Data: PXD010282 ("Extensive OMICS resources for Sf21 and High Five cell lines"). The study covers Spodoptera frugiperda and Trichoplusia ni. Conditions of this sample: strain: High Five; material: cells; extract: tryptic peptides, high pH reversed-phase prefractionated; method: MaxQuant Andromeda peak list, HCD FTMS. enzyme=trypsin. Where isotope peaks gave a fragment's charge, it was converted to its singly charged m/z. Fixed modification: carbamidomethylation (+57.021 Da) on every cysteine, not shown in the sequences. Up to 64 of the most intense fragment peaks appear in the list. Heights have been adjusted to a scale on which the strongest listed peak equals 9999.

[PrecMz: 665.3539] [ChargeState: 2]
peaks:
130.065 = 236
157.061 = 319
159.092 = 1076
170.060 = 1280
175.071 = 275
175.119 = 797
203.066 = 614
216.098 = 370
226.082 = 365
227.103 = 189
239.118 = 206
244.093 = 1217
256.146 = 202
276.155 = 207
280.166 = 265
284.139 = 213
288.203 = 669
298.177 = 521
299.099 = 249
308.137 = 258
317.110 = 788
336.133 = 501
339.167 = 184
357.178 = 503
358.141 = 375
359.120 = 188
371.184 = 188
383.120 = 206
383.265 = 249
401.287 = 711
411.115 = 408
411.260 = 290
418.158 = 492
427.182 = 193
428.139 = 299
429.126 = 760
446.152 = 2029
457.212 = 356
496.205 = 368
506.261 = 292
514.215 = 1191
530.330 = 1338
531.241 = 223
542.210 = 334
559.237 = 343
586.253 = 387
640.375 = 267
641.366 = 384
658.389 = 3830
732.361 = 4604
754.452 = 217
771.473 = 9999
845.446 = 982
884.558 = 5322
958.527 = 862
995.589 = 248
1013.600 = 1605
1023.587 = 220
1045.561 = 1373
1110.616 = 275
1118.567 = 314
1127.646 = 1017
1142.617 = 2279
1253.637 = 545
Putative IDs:
  SDNEILQELLR, 99%
Mods: none | Calculated monoisotopic mass: 1328.6936 Da | Cleavages seen: 9 of 10 | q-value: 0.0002 | Protein match: Protein nessun dorma (LOC113493434, A0A7E5VFZ7) | Protein positions: 10-20 | Species: Trichoplusia ni | Observed mass: 1328.693 Da
Assignments: 175.071 = a2; 175.119 = y1; 203.066 = b2; 216.098 = int NE-CO; 226.082 = int NE-H2O; 244.093 = int NE; 288.203 = y2; 299.099 = b3-H2O; 317.110 = b3; 339.167 = int NEI-H2O; 357.178 = int NEI; 359.120 = int DNE; 401.287 = y3; 418.158 = a4; 428.139 = b4-H2O; 429.126 = b4-NH3; 446.152 = b4; 530.330 = y4; 531.241 = a5; 542.210 = b5-NH3; 559.237 = b5; 640.375 = y5-H2O; 641.366 = y5-NH3; 658.389 = y5; 754.452 = y6-NH3; 771.473 = y6; 884.558 = y7; 995.589 = y8-H2O; 1013.600 = y8; 1110.616 = y9-NH3; 1127.646 = y9